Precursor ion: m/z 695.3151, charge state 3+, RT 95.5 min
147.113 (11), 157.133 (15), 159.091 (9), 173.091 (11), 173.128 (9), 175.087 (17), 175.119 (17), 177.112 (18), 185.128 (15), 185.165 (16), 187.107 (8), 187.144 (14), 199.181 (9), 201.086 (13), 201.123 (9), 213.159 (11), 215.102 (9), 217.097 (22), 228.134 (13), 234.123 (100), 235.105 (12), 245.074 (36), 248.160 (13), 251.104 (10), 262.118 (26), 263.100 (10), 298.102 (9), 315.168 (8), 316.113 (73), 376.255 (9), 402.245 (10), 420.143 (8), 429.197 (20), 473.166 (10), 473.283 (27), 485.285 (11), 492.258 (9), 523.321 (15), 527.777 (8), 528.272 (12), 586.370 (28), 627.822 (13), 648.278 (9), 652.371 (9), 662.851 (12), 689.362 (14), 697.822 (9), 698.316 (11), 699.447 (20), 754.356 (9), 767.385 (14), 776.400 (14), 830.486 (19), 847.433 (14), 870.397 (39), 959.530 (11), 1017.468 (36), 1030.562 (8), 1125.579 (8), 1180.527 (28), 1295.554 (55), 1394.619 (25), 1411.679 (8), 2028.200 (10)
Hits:
  NFDEALVDYFCDEFKTK - 99%
Elemental formula: C95H134N20O31S
Calculated mass: 2082.9245 Da
Error: -0.5 ppm
Intensity explained: 46%
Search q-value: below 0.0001
From protein: Heat shock 70 kDa protein 4L (HSPA4L, O95757)
Protein's organism: Homo sapiens
Neutral mass: 2082.923 Da
Order not shown by the fragments: N1-F2, D3-A5
Peak identities: a2 = 234.123, internal DEA = 316.113, y10 = 1295.554, y7 = 870.397, y8 = 1017.468, y9 = 1180.527, b2 = 262.118, y11 = 1394.619, internal DEAL = 429.197, y4 = 523.321, y6 = 767.385, y2 = 248.160, y1 = 147.113, y10^2+ = 648.278, internal DEA-H2O = 298.102, y5 = 652.371, y3 = 376.255, y12^2+ = 754.356, y11^2+ = 697.822
Further peaks fit a co-eluting peptide: GVNADKVGIEAAEMLLANLR (3+), giving y1 = 175.119, y3 = 402.245, y4 = 473.283, y6 = 699.447, y7 = 830.486, y8 = 959.530, y9 = 1030.562, b12 = 1125.579

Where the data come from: Organism: Homo sapiens. Recorded for this sample: strain: HEK293; material: cell lysate; extract: GFP-Trap affinity pull-down. The peptides come from proteins digested with trypsin. The fragmentation method was HCD, and the measurements were made on Q Exactive HF-X.